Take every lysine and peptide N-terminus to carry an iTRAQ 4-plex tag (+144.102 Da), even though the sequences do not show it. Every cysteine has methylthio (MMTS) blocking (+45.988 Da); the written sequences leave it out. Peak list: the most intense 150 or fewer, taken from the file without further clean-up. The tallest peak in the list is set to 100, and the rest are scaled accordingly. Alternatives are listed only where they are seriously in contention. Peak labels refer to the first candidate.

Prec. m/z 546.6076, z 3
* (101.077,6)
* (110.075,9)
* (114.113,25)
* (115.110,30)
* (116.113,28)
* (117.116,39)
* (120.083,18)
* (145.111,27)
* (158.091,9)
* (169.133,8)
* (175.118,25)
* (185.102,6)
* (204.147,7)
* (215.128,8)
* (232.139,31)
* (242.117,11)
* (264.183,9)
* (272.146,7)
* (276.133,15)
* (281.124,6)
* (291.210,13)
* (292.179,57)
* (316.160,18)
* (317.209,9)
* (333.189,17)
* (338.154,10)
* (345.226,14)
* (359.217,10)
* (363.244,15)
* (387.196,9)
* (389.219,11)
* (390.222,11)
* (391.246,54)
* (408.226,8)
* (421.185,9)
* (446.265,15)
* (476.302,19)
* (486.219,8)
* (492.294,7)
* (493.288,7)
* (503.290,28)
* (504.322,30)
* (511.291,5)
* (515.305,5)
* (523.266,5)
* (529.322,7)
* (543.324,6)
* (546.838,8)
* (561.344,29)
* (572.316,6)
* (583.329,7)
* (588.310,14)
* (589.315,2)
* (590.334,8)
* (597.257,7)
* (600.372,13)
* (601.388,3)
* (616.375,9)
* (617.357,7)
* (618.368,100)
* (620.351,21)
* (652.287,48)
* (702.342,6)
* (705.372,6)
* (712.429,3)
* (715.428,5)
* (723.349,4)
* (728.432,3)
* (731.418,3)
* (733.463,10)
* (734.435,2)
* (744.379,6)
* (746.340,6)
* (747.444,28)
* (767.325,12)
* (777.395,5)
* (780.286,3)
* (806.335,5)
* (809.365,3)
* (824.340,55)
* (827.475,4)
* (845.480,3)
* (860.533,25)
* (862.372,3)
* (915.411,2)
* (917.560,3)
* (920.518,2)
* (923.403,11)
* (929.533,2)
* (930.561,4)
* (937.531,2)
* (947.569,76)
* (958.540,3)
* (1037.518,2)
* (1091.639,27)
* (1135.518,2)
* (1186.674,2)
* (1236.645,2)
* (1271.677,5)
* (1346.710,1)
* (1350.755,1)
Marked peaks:
m/z 175.118: y(1) +R
m/z 232.139: y(2) +G
m/z 333.189: y(3) +T
m/z 446.265: y(4) +L
m/z 503.290: y(5) +G
m/z 652.287: y(6) +C
m/z 767.325: y(7) +D
m/z 824.340: y(8) +G
m/z 923.403: y(9) +V
m/z 292.179: b(1) +F
m/z 391.246: b(2) +V
m/z 504.322: b(3) +I
m/z 561.344: b(4) +G
m/z 618.368: b(5) +G
m/z 715.428: b(6) +P
m/z 1135.518: b(10)
m/z 158.091: y(1)-NH3
m/z 316.160: y(3)-NH3
m/z 215.128: y(4)-NH3++
m/z 806.335: y(8)-H2O
m/z 600.372: b(5)-H2O
m/z 264.183: a(1)
m/z 363.244: a(2)
m/z 120.083: imm(F)
m/z 114.113: reporter ion
m/z 115.110: reporter ion
m/z 116.113: reporter ion
m/z 117.116: reporter ion
Candidates, best first:
1. FVIGGPVGDCGLTGR: 99%
Chemical formula: C68[13C]3H116N19[15N]O20S2 | Monoisotopic mass: 1636.8187 Da | Error: -10.8 ppm | Matched intensity: 54% | Backbone bonds with an ion: 14 of 14 | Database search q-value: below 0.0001 | From protein: S-adenosylmethionine synthase (metK, B5EN11) | Taxon: Acidithiobacillus ferrooxidans | Neutral mass: 1636.801 Da

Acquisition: Taxon: Acidithiobacillus ferrooxidans ATCC 53993. The proteins were cleaved with trypsin. Source instrument: TripleTOF 5600.